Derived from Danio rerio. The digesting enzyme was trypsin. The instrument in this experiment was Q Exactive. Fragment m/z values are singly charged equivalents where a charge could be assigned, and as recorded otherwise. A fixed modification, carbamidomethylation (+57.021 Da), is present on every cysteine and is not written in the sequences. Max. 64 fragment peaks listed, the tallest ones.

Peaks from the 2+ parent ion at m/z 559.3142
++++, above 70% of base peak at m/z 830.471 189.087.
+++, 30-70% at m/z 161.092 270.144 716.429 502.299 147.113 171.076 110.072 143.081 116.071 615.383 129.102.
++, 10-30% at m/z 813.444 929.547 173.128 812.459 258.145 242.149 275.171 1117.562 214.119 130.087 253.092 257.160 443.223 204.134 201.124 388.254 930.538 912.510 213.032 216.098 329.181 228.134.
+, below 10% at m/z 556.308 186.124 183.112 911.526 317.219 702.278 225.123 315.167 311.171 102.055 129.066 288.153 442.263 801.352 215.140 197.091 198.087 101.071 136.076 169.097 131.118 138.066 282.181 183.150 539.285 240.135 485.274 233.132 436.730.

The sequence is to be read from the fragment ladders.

Precursor record: m/z 559.3142 | charge 2+ | neutral mass 1116.614 Da.

y series from the C-terminal end, starting value H2O + H+ (19.018):
y1 147.113: +128.095 = K
y2 275.171: +128.058 = Q
y3 388.254: +113.083 = L/I
y4 502.299: +114.045 = N
y5 615.383: +113.084 = L/I
y6 716.429: +101.046 = T
y7 830.471: +114.042 = N
y8 929.547: +99.076 = V
Step from the last y ion to MH+: 188.07 = a gap, perhaps G + M, or S + T

b-ion ladder, read starting at the N-terminus, from a single proton (1.007):
b2 189.087: +188.080 = a gap, perhaps G + M, or S + T
b3 288.153: +99.066 = V

Together the steps give [188.080 Da]VNTLNLQK, with each open stretch written as its mass. L is written for L/I.

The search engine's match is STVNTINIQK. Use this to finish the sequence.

ST accounts for the 188.080 gap (calc. 188.080).
Calculated mass 1116.614 Da; observed 1116.614 Da.

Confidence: very strong, 99%
Peaks accounted for:
147.113: y1
275.171: y2
388.254: y3
502.299: y4
615.383: y5
716.429: y6
830.471: y7
929.547: y8
189.087: b2
288.153: b3
129.102: y1-H2O
130.087: y1-NH3
257.160: y2-H2O
258.145: y2-NH3
485.274: y4-NH3
812.459: y7-H2O
813.444: y7-NH3
911.526: y8-H2O
912.510: y8-NH3
171.076: b2-H2O
270.144: b3-H2O
161.092: a2
173.128: int. TV-CO
183.112: int. TV-H2O
186.124: int. VN-CO
198.087: int. NT-H2O
201.124: int. TV
214.119: int. VN
215.140: int. TI
216.098: int. NT
228.134: int. IN
242.149: int. IQ
311.171: int. NTI-H2O
315.167: int. TVN
329.181: int. NTI
442.263: int. TINI
443.223: int. NTIN
101.071: imm. Q